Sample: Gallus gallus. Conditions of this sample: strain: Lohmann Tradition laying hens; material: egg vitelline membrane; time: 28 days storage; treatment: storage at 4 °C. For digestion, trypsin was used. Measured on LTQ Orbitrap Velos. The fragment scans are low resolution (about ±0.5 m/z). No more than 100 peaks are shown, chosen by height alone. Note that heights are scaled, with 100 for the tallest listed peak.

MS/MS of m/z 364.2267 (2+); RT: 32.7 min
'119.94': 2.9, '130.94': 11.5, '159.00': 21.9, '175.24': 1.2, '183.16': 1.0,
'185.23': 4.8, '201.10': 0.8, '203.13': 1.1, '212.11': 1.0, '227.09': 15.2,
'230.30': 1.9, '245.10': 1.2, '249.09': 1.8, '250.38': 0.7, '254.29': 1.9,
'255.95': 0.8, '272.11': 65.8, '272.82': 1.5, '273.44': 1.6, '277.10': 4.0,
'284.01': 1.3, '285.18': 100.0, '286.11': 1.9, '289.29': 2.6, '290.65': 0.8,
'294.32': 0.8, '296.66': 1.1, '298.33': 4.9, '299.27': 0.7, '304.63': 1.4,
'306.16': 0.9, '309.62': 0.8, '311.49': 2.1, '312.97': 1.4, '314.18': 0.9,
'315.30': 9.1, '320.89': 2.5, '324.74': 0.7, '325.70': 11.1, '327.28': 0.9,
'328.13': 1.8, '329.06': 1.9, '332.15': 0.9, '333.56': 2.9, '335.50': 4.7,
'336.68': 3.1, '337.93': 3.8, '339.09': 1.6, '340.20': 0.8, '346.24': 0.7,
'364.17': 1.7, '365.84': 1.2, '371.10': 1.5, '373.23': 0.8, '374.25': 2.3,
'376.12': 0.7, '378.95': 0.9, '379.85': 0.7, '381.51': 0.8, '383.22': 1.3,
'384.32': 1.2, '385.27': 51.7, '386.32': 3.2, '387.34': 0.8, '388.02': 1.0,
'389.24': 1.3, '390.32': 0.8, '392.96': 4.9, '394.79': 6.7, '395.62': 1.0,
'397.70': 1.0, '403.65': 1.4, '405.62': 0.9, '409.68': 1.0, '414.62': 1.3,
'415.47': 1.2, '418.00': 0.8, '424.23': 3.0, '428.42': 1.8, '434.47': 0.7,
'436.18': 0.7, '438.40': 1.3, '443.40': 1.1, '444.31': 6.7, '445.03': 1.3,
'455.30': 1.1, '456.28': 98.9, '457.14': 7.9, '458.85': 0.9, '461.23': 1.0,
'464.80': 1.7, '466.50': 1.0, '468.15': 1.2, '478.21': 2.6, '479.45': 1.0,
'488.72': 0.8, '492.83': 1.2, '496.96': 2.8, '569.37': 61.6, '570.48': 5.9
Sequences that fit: {"SAILAPR": "very strong"}
Modified residues: none
Theoretical neutral mass: 726.4388 Da
Mass error: +0.0 ppm
Matched intensity: 70%
Cleavages seen: 3 of 6
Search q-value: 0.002
From protein: PH domain-containing protein (LOC421441, A0A8V0ZHL1)
Location: 1924-1930
Precursor neutral mass: 726.439 Da
Cleavage: one end was not made by the enzyme
Order not fixed by the main ion series: S1-A2, A5-R7
Fragment ions:
| m/z | ion |
|---|---|
| 130.94 | a2 |
| 159.00 | b2 |
| 272.11 | y2 or b3 |
| 285.18 | y5^2 |
| 385.27 | b4 |
| 386.32 | b4 isotope |
| 456.28 | y4 |
| 457.14 | y4 isotope |
| 569.37 | y5 |
| 570.48 | y5 isotope |